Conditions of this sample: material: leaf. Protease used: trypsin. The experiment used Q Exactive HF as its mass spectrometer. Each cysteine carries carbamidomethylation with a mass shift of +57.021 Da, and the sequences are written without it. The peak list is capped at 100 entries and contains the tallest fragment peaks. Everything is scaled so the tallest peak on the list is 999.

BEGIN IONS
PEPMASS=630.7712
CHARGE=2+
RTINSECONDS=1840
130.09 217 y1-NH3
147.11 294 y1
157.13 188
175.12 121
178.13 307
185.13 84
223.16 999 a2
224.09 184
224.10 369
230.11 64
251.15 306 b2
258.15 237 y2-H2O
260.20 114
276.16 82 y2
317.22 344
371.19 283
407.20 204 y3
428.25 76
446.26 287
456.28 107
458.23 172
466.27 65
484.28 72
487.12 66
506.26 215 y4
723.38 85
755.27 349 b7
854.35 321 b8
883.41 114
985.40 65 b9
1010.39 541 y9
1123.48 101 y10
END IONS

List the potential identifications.
HIGGCDDVMEK - 0.99

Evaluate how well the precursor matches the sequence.
The calculated m/z is 630.7710, so the error is +0.3 ppm.

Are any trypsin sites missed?
None.

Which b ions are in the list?
b2, b7, b8 and b9.